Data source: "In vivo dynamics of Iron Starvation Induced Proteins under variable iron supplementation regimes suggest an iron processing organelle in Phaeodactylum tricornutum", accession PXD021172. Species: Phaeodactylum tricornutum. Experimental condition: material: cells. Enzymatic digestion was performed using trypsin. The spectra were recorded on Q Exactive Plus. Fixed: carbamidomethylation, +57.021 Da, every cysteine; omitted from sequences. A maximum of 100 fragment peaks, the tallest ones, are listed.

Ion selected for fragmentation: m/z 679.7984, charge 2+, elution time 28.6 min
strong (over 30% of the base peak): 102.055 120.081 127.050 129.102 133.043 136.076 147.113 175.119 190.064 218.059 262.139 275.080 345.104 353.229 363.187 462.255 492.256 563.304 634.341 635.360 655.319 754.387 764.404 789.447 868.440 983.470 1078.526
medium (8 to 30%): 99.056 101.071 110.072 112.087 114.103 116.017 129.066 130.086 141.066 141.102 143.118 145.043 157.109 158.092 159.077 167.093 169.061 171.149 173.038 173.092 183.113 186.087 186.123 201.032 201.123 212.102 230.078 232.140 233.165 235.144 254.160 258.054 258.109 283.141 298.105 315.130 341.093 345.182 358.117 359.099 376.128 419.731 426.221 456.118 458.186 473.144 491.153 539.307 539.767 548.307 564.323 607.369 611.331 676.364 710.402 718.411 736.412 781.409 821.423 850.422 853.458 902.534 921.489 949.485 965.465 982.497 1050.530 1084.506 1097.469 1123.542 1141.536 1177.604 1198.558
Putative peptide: CGGTDSFATVTDK
ID confidence: secure, 99%
Close rivals: none in contention
Formula: C55H87N15O23S
Theoretical neutral mass: 1357.5820 Da
Mass error: +0.2 ppm
Intensity explained: 45%
Backbone bonds with an ion: 12 of 12
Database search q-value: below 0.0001
Protein: Gfo/Idh/MocA-like oxidoreductase N-terminal domain-containing protein (PHATRDRAFT_49287, B7GA38)
Residues: 1070-1082
Organism: Phaeodactylum tricornutum
Observed mass: 1357.582 Da
Residues whose order the peaks leave open: none
Assigned peaks: 120.081 immonium F | 129.102 y1-H2O | 130.086 y1-NH3 | 133.043 a1 | 141.066 internal-GT-H2O | 147.113 y1 | 159.077 internal-GT | 173.092 internal-AT | 183.113 internal-TV-H2O | 190.064 a2 | 201.123 internal-TV | 218.059 b2 | 262.139 y2 | 275.080 b3 | 358.117 b4-H2O | 363.187 y3 | 376.128 b4 | 462.255 y4 | 473.144 b5-H2O | 491.153 b5 | 563.304 y5 | 634.341 y6 | 781.409 y7 | 850.422 y8-H2O | 868.440 y8 | 965.465 y9-H2O | 983.470 y9 | 1084.506 y10 | 1141.536 y11 | 1198.558 y12